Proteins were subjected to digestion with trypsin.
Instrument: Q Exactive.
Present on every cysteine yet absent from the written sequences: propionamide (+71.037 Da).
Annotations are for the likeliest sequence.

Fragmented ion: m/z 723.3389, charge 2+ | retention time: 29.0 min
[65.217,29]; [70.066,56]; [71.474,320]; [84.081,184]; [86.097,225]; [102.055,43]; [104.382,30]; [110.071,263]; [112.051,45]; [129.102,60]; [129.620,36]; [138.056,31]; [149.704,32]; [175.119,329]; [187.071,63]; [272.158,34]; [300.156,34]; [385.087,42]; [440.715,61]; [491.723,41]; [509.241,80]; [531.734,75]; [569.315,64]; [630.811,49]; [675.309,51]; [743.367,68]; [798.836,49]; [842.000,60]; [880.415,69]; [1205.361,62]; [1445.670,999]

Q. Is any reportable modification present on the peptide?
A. Nope.

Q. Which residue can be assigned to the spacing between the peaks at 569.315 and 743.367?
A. Observed difference: 174.052. Matching residue: cysteine (C) with propionamide. Residue mass: 174.046.

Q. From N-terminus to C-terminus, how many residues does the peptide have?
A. Residue count: 12.

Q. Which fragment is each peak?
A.
y1 175.119
y5 569.315
y6 743.367
y7 880.415
y7^2 440.715
y8^2 509.241
b2 187.071
b3 300.156
a3 272.158
precursor 1445.670
immonium L/I 86.097
immonium E 102.055
immonium H 110.071

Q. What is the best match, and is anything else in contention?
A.
1. GEIEHHCSGLHR | 0.99

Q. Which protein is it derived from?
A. Golgi apparatus protein 1 (GLG1, Q92896), residues 446 to 457.

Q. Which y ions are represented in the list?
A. y1, y5, y6, y7 and y8.

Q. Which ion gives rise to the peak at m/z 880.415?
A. You are looking at y7 at m/z 880.415, which corresponds to the last 7 residues (HCSGLHR), charge 1+.